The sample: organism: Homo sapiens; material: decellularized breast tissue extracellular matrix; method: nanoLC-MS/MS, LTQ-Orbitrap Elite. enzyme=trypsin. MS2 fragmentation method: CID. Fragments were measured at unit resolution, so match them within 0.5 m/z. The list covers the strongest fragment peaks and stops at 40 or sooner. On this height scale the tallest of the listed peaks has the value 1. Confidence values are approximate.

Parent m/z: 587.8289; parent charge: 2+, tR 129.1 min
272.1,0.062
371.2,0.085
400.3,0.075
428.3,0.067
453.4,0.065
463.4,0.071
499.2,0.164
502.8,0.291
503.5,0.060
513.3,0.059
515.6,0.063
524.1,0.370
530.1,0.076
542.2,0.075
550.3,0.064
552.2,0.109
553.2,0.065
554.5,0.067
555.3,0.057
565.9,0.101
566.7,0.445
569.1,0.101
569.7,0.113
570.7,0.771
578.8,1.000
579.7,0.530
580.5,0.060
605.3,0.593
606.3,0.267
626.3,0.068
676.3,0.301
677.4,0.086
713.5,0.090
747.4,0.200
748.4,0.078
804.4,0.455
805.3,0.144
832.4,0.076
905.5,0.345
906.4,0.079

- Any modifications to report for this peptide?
  No, none to report.

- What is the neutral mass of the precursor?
  The m/z less the proton mass (1.00728), all multiplied by 2, is 1173.643 Da.

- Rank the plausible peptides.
    VAVTGAAPSVFR (prob. 99%)

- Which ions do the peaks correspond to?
  - precursor-H2O²⁺, 578.8
- y5, 605.3
- y8, 804.4
- y9, 905.5
- y6, 676.3
- y10²⁺, 502.8
- y5 13C, 606.3
- y7, 747.4
- b6, 499.2
- y8 13C, 805.3
- b7-H2O, 552.2
- y6 13C, 677.4
- b4, 371.2
- y9 13C, 906.4
- y7 13C, 748.4
- a5, 400.3
- a7, 542.2
- b5, 428.3
- y9²⁺, 453.4

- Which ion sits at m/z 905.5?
  m/z 905.5 corresponds to y9, i.e. the last 9 residues (TGAAPSVFR), charge 1+.